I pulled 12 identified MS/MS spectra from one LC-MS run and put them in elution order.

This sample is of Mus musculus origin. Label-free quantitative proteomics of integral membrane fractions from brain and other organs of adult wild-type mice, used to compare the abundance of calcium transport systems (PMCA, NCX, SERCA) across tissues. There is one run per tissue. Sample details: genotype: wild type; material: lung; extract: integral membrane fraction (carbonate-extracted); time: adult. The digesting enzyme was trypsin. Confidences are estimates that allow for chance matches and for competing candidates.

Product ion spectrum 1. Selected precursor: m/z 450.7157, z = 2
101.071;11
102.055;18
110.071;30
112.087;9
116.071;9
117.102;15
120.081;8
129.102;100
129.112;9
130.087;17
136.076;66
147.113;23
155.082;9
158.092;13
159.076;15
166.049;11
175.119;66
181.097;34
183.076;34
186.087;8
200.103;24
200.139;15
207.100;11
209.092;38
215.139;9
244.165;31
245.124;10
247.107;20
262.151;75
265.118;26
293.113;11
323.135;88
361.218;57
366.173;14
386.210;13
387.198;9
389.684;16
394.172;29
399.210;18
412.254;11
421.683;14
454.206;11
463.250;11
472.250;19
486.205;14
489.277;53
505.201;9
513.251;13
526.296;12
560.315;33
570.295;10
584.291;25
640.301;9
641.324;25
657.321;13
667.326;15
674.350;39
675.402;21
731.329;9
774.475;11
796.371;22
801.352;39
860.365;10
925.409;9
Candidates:
#1 VC[+57.0215]DNPAPK (confidence 90%)
Peak annotations:
m/z 129.102: y1-H2O
m/z 130.087: y1-NH3
m/z 147.113: y1
m/z 244.165: y2
m/z 412.254: y4
m/z 526.296: y5
m/z 641.324: y6
m/z 801.352: y7

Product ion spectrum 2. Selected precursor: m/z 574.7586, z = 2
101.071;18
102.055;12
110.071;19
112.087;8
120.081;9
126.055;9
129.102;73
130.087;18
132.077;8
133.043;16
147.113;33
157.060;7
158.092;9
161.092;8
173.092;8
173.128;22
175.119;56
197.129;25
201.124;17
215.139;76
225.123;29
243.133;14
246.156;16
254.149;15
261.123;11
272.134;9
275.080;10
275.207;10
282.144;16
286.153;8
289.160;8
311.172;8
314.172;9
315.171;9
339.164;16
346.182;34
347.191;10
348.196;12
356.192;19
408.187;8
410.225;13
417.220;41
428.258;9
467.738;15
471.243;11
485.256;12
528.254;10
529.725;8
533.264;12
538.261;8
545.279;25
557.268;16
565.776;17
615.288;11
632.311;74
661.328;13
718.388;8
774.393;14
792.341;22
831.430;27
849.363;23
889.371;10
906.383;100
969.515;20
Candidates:
#1 ELGGC[+57.0215]SQAGNR (confidence 99%)
Peak annotations:
m/z 101.071: immonium Q
m/z 102.055: a1
m/z 112.087: immonium R-NH3
m/z 133.043: immonium C(cam)
m/z 158.092: y1-NH3
m/z 175.119: y1
m/z 215.139: a2
m/z 225.123: b2-H2O
m/z 243.133: b2
m/z 272.134: y2-NH3
m/z 275.080: internal GGC[+57.0215]
m/z 282.144: b3-H2O
m/z 289.160: y2
m/z 339.164: b4-H2O
m/z 346.182: y3
m/z 417.220: y4
m/z 528.254: y5-NH3
m/z 545.279: y5
m/z 615.288: y6-NH3
m/z 632.311: y6
m/z 792.341: y7
m/z 849.363: y8
m/z 906.383: y9

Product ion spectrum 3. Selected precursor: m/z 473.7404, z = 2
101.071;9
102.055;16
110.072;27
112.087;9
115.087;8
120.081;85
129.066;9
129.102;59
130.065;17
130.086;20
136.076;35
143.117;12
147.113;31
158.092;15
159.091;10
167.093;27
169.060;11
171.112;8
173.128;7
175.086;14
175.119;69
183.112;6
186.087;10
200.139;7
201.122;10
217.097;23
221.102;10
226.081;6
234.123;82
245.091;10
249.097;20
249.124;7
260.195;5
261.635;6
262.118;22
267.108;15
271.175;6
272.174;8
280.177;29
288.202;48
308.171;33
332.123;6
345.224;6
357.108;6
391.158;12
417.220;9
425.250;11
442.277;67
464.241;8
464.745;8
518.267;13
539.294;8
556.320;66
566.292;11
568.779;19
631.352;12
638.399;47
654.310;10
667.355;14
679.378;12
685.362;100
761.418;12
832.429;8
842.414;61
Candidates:
#1 NFENPGLR (confidence 99%)
Peak annotations:
m/z 102.055: immonium E
m/z 112.087: immonium R-NH3
m/z 120.081: immonium F
m/z 143.117: internal GL-CO
m/z 158.092: y1-NH3
m/z 171.112: internal GL
m/z 175.119: y1
m/z 234.123: a2
m/z 245.091: b2-NH3
m/z 262.118: b2
m/z 271.175: y2-NH3
m/z 288.202: y2
m/z 345.224: y3
m/z 391.158: b3
m/z 425.250: y4-NH3
m/z 442.277: y4
m/z 539.294: y5-NH3
m/z 556.320: y5
m/z 667.355: y6-H2O
m/z 685.362: y6
m/z 832.429: y7

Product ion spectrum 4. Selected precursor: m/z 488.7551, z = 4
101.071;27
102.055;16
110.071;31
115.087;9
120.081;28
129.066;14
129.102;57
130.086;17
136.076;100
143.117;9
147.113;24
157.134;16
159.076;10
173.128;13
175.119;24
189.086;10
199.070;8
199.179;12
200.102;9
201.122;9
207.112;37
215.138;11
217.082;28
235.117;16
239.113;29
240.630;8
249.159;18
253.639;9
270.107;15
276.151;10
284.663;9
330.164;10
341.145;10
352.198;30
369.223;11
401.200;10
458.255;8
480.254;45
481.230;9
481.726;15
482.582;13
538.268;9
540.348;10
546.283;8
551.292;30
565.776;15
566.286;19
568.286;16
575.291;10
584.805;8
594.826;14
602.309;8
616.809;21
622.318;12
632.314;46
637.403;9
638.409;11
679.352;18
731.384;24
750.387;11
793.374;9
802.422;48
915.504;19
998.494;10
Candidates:
#1 THLQAQAASEIAVGHQYK (confidence 99%)
Peak annotations:
m/z 101.071: immonium Q
m/z 102.055: immonium E
m/z 110.071: immonium H
m/z 129.102: y1-H2O
m/z 130.086: y1-NH3
m/z 136.076: immonium Y
m/z 147.113: y1
m/z 159.076: internal AS
m/z 189.086: internal SE-CO
m/z 199.070: internal SE-H2O
m/z 200.102: internal QA
m/z 217.082: internal SE
m/z 239.113: b2
m/z 240.630: b4 2+
m/z 276.151: b5 2+
m/z 330.164: internal SEI
m/z 352.198: b3
m/z 401.200: internal ASEI
m/z 458.255: y8 2+
m/z 480.254: b4
m/z 551.292: b5
m/z 566.286: y10 2+
m/z 575.291: y4
m/z 602.309: b12-H2O 2+
m/z 632.314: y5
m/z 679.352: b6
m/z 731.384: y6
m/z 750.387: b7
m/z 802.422: y7
m/z 915.504: y8

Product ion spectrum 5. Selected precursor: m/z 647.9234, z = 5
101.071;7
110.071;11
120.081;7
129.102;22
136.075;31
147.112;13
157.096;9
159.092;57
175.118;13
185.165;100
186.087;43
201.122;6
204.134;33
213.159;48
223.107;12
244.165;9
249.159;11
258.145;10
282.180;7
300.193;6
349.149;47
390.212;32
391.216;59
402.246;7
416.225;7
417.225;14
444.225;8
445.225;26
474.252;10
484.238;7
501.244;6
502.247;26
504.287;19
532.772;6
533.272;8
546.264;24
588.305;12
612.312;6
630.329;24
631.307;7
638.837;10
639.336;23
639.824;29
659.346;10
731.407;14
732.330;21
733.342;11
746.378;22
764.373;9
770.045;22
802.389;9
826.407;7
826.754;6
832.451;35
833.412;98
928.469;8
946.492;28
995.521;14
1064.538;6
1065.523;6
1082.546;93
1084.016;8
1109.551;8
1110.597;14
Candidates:
#1 KGGAQSTLAQQPHFQEPHHVEPVWNQER (confidence 90%)
Peak annotations:
m/z 101.071: immonium Q
m/z 110.071: immonium H
m/z 120.081: immonium F
m/z 159.092: immonium W
m/z 175.118: y1
m/z 546.264: y4
m/z 612.312: b7-H2O
m/z 630.329: b7
m/z 732.330: y5
m/z 764.373: y12 2+
m/z 770.045: b21 3+
m/z 802.389: b22 3+
m/z 928.469: y7
Likely also present: ANYISSAADNIR, 2+, precursor 647.82. Ions: b2 186.087, b3 349.149, y3 402.246, y5 588.305, y6 659.346, y7 746.378, y8 833.412, y9 946.492, y10 1109.551

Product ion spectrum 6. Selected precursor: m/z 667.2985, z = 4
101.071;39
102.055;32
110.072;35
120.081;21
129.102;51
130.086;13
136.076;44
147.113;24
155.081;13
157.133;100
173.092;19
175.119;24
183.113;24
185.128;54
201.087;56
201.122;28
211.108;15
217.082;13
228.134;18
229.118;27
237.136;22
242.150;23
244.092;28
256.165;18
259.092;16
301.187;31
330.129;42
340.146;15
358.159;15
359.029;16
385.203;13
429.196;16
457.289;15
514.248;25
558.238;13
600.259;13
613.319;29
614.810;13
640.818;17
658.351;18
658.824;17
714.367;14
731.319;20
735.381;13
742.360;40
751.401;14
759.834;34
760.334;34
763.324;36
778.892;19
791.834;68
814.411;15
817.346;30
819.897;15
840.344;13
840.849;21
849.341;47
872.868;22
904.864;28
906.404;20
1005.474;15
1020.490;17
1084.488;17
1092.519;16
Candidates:
#1 ALAEEVEVQDGPNDDGEM[+15.9949]FM[+15.9949]RPGK (confidence 99%)
Peak annotations:
m/z 101.071: immonium Q
m/z 102.055: immonium E
m/z 120.081: immonium F
m/z 129.102: y1-H2O
m/z 130.086: y1-NH3
m/z 147.113: y1
m/z 157.133: a2
m/z 185.128: b2
m/z 256.165: b3
m/z 301.187: y3
m/z 330.129: internal AEE
m/z 358.159: internal EEV
m/z 385.203: b4
m/z 429.196: internal AEEV
m/z 457.289: y4
m/z 514.248: b5
m/z 600.259: y10 2+
m/z 613.319: b6
m/z 714.367: a7
m/z 731.319: y13-CH4SO 2+
m/z 742.360: b7
m/z 759.834: y14-CH4SO 2+
m/z 760.334: y14-CH4SO 2+ isotope
m/z 763.324: y13 2+
m/z 791.834: y14 2+
m/z 817.346: y15-CH4SO 2+
m/z 840.344: y15-H2O 2+
m/z 840.849: y15-H2O 2+ isotope
m/z 849.341: y15 2+
m/z 904.864: y16-NH3 2+
m/z 1020.490: y9-CH4SO
m/z 1084.488: y9

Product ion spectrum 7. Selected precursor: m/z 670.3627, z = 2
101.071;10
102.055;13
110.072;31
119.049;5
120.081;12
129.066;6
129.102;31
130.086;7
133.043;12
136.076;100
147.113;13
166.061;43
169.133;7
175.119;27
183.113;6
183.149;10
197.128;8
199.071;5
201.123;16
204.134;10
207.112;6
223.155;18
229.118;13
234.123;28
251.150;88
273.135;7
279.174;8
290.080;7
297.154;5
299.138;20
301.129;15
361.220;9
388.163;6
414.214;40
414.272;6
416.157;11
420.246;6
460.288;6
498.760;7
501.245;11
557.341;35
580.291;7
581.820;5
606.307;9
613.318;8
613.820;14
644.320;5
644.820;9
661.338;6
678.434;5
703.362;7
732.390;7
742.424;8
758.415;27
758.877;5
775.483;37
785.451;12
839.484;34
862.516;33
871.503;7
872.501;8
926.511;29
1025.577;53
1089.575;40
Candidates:
#1 IHYSPPLPM[+15.9949]LR (confidence 99%)
Peak annotations:
m/z 110.072: immonium H
m/z 136.076: immonium Y
m/z 175.119: y1
m/z 223.155: a2
m/z 251.150: b2
m/z 273.135: internal HY-CO
m/z 301.129: internal HY
m/z 388.163: internal HYS
m/z 414.214: b3
m/z 420.246: y7 2+
m/z 501.245: b4
m/z 580.291: b5-H2O
m/z 581.820: y10-CH4SO 2+
m/z 613.820: y10 2+
m/z 678.434: y6-CH4SO
m/z 742.424: y6
m/z 775.483: y7-CH4SO
m/z 839.484: y7
m/z 862.516: y8-CH4SO
m/z 926.511: y8
m/z 1025.577: y9-CH4SO
m/z 1089.575: y9
Likely also present: IDPIKREDAGEYQC[+57.0215]EISNPVSVR, 4+, precursor 669.58. Ions: b2 229.118, y3 361.220, y4 460.288, y5 557.341, y7 758.415, y8 871.503

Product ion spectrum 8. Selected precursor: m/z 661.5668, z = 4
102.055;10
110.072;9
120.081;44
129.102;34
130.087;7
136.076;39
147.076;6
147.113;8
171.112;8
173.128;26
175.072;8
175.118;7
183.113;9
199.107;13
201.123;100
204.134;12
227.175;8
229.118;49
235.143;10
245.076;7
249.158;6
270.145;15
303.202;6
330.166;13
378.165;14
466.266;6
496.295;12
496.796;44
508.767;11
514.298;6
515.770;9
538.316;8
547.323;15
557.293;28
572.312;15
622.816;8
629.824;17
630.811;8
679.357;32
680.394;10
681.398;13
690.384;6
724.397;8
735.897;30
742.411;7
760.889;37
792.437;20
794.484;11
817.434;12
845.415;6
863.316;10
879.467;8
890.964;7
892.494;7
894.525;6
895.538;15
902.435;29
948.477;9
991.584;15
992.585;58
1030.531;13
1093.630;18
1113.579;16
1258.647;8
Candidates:
#1 LSSSDEEDFLYVDIKGPTHEFSK (confidence 99%)
Peak annotations:
m/z 102.055: immonium E
m/z 110.072: immonium H
m/z 120.081: immonium F
m/z 129.102: y1-H2O
m/z 130.087: y1-NH3
m/z 136.076: immonium Y
m/z 147.076: internal SS-CO
m/z 147.113: y1
m/z 171.112: internal PT-CO
m/z 173.128: a2
m/z 175.072: internal SS
m/z 183.113: b2-H2O
m/z 199.107: internal PT
m/z 201.123: b2
m/z 245.076: internal DE
m/z 270.145: b3-H2O
m/z 378.165: internal YVD
m/z 515.770: y9 2+
m/z 572.312: y10 2+
m/z 629.824: y11 2+
m/z 679.357: y12 2+
m/z 760.889: y13 2+
m/z 817.434: y14 2+
m/z 845.415: y7
m/z 863.316: b8
m/z 890.964: y15 2+
m/z 902.435: y8
m/z 948.477: y16 2+
m/z 1030.531: y9
m/z 1258.647: y11
Likely also present: DITPTLTLYVGK, 2+, precursor 660.87. Ions: y2 204.134, b2 229.118, y3 303.202, b3 330.166, y4 466.266, y6 680.394, y8 894.525, y9 991.584

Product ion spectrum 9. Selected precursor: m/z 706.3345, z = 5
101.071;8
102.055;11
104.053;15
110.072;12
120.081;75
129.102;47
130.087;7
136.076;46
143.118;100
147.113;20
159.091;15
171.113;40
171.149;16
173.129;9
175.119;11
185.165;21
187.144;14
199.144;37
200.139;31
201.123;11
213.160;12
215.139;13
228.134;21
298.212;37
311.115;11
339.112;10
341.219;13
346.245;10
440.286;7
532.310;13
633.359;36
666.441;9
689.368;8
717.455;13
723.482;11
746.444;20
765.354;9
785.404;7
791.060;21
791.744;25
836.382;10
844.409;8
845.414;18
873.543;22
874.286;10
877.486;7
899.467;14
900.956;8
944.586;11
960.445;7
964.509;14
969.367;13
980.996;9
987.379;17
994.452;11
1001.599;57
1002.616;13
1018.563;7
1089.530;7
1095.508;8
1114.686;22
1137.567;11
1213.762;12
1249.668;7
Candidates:
#1 AVLTC[+57.0215]SEHDGSPPSEYSWFKDGISMLTADAKK (confidence 90%)
Peak annotations:
m/z 102.055: immonium E
m/z 104.053: immonium M
m/z 110.072: immonium H
m/z 120.081: immonium F
m/z 129.102: y1-H2O
m/z 130.087: y1-NH3
m/z 136.076: immonium Y
m/z 143.118: a2
m/z 147.113: y1
m/z 159.091: immonium W
m/z 171.113: b2
m/z 173.129: internal IS-CO
m/z 185.165: internal VL-CO
m/z 187.144: internal LT-CO
m/z 200.139: internal AK
m/z 201.123: internal IS
m/z 213.160: internal VL
m/z 215.139: internal LT
m/z 346.245: y3
m/z 532.310: y5
m/z 633.359: y6
m/z 689.368: y13 2+
m/z 746.444: y7
m/z 791.060: y21 3+
m/z 877.486: y8
m/z 899.467: y16 2+
m/z 964.509: y9
m/z 980.996: y17 2+
m/z 1137.567: y20 2+

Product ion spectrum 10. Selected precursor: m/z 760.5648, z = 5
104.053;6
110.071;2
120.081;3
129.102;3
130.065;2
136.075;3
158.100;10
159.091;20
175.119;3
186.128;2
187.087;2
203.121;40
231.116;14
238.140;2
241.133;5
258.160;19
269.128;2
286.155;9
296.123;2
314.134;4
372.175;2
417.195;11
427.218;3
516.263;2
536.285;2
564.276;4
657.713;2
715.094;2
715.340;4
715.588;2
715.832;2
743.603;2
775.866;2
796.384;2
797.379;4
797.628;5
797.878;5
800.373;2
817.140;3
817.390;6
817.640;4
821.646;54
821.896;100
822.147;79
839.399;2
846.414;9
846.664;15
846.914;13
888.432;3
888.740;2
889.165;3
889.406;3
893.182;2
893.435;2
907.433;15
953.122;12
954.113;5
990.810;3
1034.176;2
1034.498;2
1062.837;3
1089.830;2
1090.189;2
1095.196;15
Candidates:
#1 MVWVPSELHGFEAAALRDEGEEEAEVELAESGRR (confidence 90%)
Peak annotations:
m/z 104.053: immonium M
m/z 110.071: immonium H
m/z 120.081: immonium F
m/z 159.091: immonium W
m/z 175.119: y1
m/z 203.121: a2
m/z 231.116: b2
m/z 238.140: y4 2+
m/z 258.160: internal VW-CO
m/z 286.155: internal VW
m/z 296.123: internal PSE-H2O
m/z 314.134: internal PSE
m/z 417.195: b3
m/z 427.218: internal PSEL
m/z 516.263: b4
m/z 564.276: internal PSELH
m/z 796.384: y22 3+
m/z 839.399: y23 3+
m/z 907.433: y25 3+
m/z 953.122: y26 3+
m/z 990.810: y27 3+
m/z 1062.837: y29 3+
m/z 1095.196: y30 3+

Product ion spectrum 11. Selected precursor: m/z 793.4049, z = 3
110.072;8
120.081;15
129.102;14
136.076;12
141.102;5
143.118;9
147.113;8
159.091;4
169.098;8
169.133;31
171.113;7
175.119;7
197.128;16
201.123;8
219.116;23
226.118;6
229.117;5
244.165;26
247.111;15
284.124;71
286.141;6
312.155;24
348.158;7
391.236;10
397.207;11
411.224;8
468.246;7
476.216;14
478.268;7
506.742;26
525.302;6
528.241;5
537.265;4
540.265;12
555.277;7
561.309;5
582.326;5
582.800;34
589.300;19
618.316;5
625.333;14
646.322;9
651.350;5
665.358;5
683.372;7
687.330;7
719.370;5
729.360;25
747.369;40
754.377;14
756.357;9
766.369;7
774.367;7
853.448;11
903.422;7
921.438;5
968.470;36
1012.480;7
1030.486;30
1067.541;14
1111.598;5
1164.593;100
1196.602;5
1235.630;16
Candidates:
#1 M[+15.9949]VTGALGTPADLAPVDVEFSFPK (confidence 99%)
Peak annotations:
m/z 120.081: immonium F
m/z 129.102: y1-H2O
m/z 141.102: internal PA-CO
m/z 143.118: internal LG-CO
m/z 147.113: y1
m/z 169.098: internal PA
m/z 169.133: internal PV-CO
m/z 171.113: internal LG
m/z 197.128: internal PV
m/z 201.123: internal VT
m/z 219.116: a2
m/z 229.117: internal DL
m/z 244.165: y2
m/z 247.111: b2
m/z 284.124: internal PAD
m/z 312.155: internal PVD
m/z 348.158: b3
m/z 391.236: y3
m/z 397.207: internal PADL
m/z 411.224: internal PVDV
m/z 468.246: internal PADLA
m/z 476.216: b5
m/z 478.268: y4
m/z 525.302: b6-CH4SO
m/z 540.265: internal PVDVE
m/z 561.309: a6
m/z 582.326: b7-CH4SO
m/z 582.800: y10 2+
m/z 589.300: b6
m/z 618.316: y11 2+
m/z 625.333: y5
m/z 646.322: b7
m/z 683.372: b8-CH4SO
m/z 687.330: internal PVDVEF
m/z 719.370: a8
m/z 729.360: b8-H2O
m/z 747.369: b8
m/z 754.377: y6
m/z 853.448: y7
m/z 968.470: y8
m/z 1012.480: b11-H2O
m/z 1030.486: b11
m/z 1067.541: y9
m/z 1164.593: y10
m/z 1196.602: b13-H2O
m/z 1235.630: y11

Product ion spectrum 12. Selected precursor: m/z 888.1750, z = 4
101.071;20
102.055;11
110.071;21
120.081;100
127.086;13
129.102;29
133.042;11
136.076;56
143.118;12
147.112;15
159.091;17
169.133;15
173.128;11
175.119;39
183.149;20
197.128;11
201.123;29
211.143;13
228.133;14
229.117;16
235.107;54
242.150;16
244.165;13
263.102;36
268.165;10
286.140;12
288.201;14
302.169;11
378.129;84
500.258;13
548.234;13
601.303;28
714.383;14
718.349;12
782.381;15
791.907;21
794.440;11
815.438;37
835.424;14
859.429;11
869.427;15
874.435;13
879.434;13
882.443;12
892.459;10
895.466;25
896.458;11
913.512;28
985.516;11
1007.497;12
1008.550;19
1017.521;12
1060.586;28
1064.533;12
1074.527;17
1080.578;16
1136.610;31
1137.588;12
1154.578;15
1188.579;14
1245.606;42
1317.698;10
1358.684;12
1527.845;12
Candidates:
#1 DFDLGFSGNSEDVVM[+15.9949]HAIQLLGNC[+57.0215]VTITHTSR (confidence 90%)
Peak annotations:
m/z 101.071: immonium Q
m/z 102.055: immonium E
m/z 110.071: immonium H
m/z 120.081: immonium F
m/z 133.042: immonium C(cam)
m/z 173.128: internal VT-CO
m/z 175.119: y1
m/z 201.123: internal VT
m/z 229.117: internal DL
m/z 235.107: a2
m/z 242.150: internal IQ
m/z 263.102: b2
m/z 286.140: internal DLG
m/z 378.129: b3
m/z 500.258: y4
m/z 548.234: b5
m/z 601.303: y5
m/z 714.383: y6
m/z 791.907: y14-NH3 2+
m/z 815.438: y7
m/z 1074.527: y9
m/z 1188.579: y10
m/z 1245.606: y11
m/z 1358.684: y12